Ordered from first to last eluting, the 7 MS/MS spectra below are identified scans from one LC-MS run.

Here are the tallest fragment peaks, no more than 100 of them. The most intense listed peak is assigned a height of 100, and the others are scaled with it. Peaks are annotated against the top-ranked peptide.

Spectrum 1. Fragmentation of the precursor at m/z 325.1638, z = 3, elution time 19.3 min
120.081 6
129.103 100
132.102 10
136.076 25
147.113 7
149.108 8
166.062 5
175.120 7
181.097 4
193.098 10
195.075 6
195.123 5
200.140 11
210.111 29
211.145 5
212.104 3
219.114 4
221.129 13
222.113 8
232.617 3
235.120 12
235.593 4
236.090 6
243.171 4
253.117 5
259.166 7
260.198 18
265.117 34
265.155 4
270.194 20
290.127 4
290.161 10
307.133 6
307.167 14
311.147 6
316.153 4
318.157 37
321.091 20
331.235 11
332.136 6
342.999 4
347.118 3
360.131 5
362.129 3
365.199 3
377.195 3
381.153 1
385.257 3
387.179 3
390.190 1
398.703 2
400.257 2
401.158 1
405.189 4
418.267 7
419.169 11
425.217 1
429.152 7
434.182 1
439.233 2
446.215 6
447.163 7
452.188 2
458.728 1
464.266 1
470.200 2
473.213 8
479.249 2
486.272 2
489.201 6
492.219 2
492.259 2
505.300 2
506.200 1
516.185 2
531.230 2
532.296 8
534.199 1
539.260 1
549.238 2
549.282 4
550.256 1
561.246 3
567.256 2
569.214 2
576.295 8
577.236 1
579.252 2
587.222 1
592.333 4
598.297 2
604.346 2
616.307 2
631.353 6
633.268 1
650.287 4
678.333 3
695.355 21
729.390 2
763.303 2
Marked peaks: b3-CH4SO at 318.157, y2 at 260.198, y3 at 331.235, y1 at 132.102, y4 at 418.267, b4-CH4SO at 405.189, b2-CH4SO at 181.097, b7-CH4SO at 650.287, y6 at 592.333, y2-NH3 at 243.171, y7 2+ at 365.199, y4-H2O at 400.257, y5 at 505.300, y7 at 729.390, b6-CH4SO at 579.252, b5-CH4SO at 492.219
Ranking:
- M(+15.99)PHSSSAKL	very likely
Modified residues: oxidation on M1; Chemical formula: C40H68N12O14S; Cleavages seen: 7 of 8; Protein: Palmitoyltransferase ZDHHC5 (ZDHHC5, Q9C0B5); Position in protein: 367-375; Order taken from the database: M1-P2

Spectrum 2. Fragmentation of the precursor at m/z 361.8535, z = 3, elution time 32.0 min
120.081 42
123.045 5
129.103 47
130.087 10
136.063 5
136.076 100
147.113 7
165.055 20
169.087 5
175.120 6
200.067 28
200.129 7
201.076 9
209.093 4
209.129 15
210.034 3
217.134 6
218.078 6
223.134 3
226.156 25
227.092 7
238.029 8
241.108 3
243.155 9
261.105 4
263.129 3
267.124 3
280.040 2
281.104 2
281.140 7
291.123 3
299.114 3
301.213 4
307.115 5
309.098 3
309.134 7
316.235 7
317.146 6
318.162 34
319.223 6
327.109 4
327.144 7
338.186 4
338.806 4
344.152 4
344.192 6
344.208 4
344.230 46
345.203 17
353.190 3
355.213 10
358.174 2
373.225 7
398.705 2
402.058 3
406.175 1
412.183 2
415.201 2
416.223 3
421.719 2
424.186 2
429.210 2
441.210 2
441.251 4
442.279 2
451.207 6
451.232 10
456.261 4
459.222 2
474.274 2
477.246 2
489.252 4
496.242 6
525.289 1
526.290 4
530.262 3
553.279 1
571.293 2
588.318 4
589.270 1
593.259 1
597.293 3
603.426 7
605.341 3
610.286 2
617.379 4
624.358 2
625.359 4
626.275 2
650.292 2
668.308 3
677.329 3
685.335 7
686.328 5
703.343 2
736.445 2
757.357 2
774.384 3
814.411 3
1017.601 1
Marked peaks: imm. Y at 136.076, imm. F at 120.081, b2 at 226.156, b2-NH3 at 209.129, b3-H2O at 355.213, b3 at 373.225, y4 at 496.242, int(TNK) at 344.192, b4-H2O at 456.261, b5 at 588.318, b7-NH3 at 814.411, b7 2+ at 416.223, int(NKD) at 358.174, b5-NH3 at 571.293, int(TNKD) at 459.222, y5 at 610.286, int(PFTNKD) at 703.343, b4 at 474.274, int(NKDA) at 429.210, y5-NH3 at 593.259
Ranking:
- KPFTNKDAY	near certain
Modified residues: none; Chemical formula: C50H74N12O15; Cleavages seen: 5 of 8; Protein: A-kinase anchor protein 13 (AKAP13, Q12802); Position in protein: 1810-1818; Order taken from the database: K1-P2, K6-D7, A8-Y9

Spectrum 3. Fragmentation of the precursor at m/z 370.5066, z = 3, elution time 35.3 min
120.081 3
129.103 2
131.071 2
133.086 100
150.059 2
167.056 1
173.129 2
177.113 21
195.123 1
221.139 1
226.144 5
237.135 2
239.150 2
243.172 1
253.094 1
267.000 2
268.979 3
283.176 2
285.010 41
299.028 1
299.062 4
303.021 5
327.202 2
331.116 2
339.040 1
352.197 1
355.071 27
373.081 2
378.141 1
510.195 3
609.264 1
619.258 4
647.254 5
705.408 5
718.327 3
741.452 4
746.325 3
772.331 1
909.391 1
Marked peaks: y1 at 150.059, a2 at 173.129, y7 at 909.391, y6 at 772.331
Ranking:
- TVHDQEHIM	very likely
Modified residues: none; Chemical formula: C46H72N14O16S; Cleavages seen: 3 of 8; Protein: Multiple coagulation factor deficiency protein 2 (MCFD2, Q8NI22); Position in protein: 45-53; Order taken from the database: T1-V2, D4-I8

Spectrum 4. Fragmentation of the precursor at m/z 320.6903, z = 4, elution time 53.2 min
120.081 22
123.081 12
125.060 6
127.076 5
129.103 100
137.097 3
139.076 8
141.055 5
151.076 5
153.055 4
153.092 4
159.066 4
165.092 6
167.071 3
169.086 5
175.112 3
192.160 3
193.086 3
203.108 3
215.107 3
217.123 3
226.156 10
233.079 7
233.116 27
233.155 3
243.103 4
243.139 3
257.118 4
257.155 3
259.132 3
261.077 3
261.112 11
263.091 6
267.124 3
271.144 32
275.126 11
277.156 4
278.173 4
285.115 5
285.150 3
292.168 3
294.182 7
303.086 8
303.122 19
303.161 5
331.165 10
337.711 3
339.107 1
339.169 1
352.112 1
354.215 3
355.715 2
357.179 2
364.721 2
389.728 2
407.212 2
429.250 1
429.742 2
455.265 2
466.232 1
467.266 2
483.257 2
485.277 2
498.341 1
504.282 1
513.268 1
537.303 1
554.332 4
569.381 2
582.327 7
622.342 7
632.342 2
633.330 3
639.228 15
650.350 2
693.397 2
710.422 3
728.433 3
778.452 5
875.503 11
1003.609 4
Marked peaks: imm. F at 120.081, y7 at 875.503, y2 at 294.182, y6 at 778.452, b2 at 277.156, y8 at 1003.609, b4-NH3 2+ at 243.139, y5-NH3 at 633.330, y7-NH3 2+ at 429.742, b4-NH3 at 485.277, y5-H2O at 632.342, y6 2+ at 389.728, y5 at 650.350, y7-H2O 2+ at 429.250, y4-H2O at 504.282
Ranking:
- LYKPKQEVKF	very likely
Modified residues: none; Chemical formula: C62H98N14O15; Cleavages seen: 5 of 9; Protein: CD109 antigen (CD109, Q6YHK3); Position in protein: 139-148; Order taken from the database: L1-Y2, Q6-V8, K9-F10

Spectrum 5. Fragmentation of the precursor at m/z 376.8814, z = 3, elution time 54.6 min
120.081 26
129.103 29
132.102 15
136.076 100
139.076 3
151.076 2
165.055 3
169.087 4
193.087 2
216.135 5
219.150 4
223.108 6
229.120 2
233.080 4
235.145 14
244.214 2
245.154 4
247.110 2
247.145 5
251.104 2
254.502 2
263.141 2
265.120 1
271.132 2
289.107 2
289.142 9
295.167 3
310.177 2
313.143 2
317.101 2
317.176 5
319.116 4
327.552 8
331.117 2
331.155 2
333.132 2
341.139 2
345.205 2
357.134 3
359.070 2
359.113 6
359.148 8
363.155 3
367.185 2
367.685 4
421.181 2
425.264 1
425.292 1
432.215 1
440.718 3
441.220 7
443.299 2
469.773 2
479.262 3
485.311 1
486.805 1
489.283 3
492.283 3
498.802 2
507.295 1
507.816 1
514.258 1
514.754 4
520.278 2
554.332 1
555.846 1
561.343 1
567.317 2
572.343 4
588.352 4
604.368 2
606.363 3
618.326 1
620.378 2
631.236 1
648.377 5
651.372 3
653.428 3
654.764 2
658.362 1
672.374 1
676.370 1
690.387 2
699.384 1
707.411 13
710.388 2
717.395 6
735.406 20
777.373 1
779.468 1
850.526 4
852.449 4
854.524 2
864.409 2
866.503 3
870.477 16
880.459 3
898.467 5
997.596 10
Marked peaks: imm. Y at 136.076, y1 at 132.102, a2 at 235.145, b5-H2O at 588.352, b5 at 606.363, y2 at 295.167, y7 at 866.503, y5 at 651.372, int(SKKV) at 443.299, b2 at 263.141, int(KVEY) at 520.278, int(YSKK) at 507.295, int(KKVE) at 485.311, y6 at 779.468
Ranking:
- VYSKKVEYL	near certain
Modified residues: none; Chemical formula: C54H85N11O15; Cleavages seen: 6 of 8; Protein: Condensin-2 complex subunit H2 (NCAPH2, Q6IBW4); Position in protein: 66-74; Order taken from the database: V1-Y2, V6-E7

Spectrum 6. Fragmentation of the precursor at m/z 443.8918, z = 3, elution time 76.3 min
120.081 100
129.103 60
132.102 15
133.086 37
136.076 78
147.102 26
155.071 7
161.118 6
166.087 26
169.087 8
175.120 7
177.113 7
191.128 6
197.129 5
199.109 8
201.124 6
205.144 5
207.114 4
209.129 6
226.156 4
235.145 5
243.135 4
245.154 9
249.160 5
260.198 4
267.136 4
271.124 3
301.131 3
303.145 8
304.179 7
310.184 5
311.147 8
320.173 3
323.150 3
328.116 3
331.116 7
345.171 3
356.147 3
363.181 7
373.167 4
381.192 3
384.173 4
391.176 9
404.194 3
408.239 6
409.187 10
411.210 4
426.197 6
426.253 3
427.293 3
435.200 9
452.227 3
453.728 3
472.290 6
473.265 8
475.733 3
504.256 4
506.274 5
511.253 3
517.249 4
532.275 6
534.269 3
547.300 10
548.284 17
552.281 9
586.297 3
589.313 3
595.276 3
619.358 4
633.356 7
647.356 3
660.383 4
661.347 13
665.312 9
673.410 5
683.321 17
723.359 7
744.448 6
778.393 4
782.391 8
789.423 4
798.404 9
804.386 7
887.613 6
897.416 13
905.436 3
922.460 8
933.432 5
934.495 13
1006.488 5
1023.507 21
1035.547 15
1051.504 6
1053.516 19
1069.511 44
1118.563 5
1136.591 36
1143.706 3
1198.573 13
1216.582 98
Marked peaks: imm. F at 120.081, y9 at 1216.582, imm. Y at 136.076, y1 at 166.087, y8 at 1053.516, b4 at 548.284, y5 at 683.321, y9-H2O at 1198.573, b7 at 934.495, y7 at 897.416, int(YRD) at 435.200, y5-H2O at 665.312, y4 at 552.281, y6 at 782.391, b8 2+ at 532.275, a2 at 249.160, b6 at 778.393, y2 at 267.136, a5 at 619.358, int(YR) at 320.173, b5 at 647.356, y4-H2O at 534.269, b6-NH3 2+ at 381.192
Ranking:
- LYRDVMRETF	near certain
Modified residues: none; Chemical formula: C59H92N16O17S; Cleavages seen: 9 of 9; Order taken from the database: none

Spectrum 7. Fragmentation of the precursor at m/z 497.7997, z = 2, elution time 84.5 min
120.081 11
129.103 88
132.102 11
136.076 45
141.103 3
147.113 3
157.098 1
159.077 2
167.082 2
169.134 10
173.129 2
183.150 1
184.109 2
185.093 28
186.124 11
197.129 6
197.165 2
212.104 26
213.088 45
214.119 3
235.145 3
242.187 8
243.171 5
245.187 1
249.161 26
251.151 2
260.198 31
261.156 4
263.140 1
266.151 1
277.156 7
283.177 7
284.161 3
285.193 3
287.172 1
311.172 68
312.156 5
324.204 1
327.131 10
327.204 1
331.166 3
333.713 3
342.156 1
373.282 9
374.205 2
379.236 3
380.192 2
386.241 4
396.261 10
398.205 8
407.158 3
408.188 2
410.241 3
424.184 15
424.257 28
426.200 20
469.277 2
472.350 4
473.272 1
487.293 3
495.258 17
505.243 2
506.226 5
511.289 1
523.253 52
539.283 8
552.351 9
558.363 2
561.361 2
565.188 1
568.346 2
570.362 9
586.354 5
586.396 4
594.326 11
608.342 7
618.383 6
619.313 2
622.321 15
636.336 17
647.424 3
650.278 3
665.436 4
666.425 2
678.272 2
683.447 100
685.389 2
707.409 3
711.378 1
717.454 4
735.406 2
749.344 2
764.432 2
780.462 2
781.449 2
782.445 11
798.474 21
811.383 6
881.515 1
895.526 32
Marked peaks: y6 at 683.447, int(PNV) at 311.172, b5 at 523.253, y8 at 895.526, y2 at 260.198, int(PNVI) at 424.257, y7 at 798.474, int(DPNV) at 426.200, a5 at 495.258, int(PDPNVI) at 636.336, int(PDPN) at 424.184, b6 at 622.321, y1 at 132.102, a6 at 594.326, a2 at 169.134, int(DPN) at 327.131, int(PNVIK) at 552.351, y3 at 373.282, y2-H2O at 242.187, b2 at 197.129, y2-NH3 at 243.171, b5-NH3 at 506.226, b3 at 312.156, y4 at 472.350, y5 at 586.396, a3 at 284.161, y6-NH3 2+ at 333.713, a7 at 707.409, y7-H2O at 780.462, y6-NH3 at 666.425, b5-H2O at 505.243, b7 at 735.406, y7-NH3 at 781.449, int(NVI) at 327.204
Ranking:
- VPDPNVIKL	near certain
Modified residues: none; Chemical formula: C46H79N11O13; Cleavages seen: 8 of 8; Order taken from the database: none

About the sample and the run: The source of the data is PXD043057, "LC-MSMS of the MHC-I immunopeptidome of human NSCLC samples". Sample organism: Homo sapiens. Conditions of this sample: material: lung tumor tissue; clinical group: non-small cell lung carcinoma; extract: MHC class I immunoprecipitation (W6/32), eluted peptides. No enzymatic digestion preceded the measurement of these peptides. Run on orbitrap.